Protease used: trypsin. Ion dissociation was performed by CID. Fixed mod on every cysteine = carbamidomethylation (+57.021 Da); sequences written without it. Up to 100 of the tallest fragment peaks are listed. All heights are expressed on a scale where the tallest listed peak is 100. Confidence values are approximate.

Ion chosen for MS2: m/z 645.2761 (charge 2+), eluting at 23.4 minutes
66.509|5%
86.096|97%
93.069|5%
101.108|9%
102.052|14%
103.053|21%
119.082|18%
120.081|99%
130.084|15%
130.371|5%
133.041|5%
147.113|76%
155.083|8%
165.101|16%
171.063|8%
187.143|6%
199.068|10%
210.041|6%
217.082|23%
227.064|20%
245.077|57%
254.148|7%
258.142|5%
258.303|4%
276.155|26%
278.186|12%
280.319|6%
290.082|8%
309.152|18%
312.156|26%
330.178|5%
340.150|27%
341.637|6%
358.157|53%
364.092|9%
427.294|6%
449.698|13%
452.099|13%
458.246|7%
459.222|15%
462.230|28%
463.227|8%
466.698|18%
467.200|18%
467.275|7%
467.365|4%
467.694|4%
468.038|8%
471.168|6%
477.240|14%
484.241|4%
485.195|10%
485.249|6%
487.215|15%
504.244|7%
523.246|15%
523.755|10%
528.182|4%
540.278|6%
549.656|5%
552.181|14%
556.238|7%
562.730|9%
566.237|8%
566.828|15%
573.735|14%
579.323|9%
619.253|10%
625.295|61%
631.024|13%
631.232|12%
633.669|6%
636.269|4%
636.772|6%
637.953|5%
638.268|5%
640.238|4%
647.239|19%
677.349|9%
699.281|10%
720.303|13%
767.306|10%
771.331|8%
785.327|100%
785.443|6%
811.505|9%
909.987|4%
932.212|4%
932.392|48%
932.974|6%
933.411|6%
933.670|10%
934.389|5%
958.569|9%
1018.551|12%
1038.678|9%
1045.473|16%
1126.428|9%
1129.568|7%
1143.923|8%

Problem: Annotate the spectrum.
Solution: 147.113: y1+ +K | 276.155: y2+ +E | 462.230: y3+ +W | 625.295: y4+ +Y | 785.327: y5+ +C | 932.392: y6+ +F | 466.698: y6++ | 1045.473: y7+ +L | 523.246: y7++ | 245.077: b2+ +ED | 358.157: b3+ +L | 130.084: y1-NH3+ | 258.142: y2-H2O+ | 767.306: y5-H2O+ | 227.064: b2-H2O+ | 340.150: b3-H2O+ | 487.215: b4-H2O+ | 647.239: b5-H2O+ | 217.082: a2+ | 636.269: parent-H2O++ | 636.772: parent-NH3++ | 471.168: internal-FCY | 86.096: imm(L/I) | 101.108: imm(K) | 120.081: imm(F) | 133.041: imm(C(cam)) | 467.200: y6++ iso1

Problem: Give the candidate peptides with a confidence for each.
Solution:
#1 EDLFCYWEK (prob. 0.99)

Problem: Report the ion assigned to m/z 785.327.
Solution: Peak at m/z 785.327, assigned y5+: the last 5 residues (CYWEK), charge 1+.

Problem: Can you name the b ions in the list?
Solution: b2 and b3.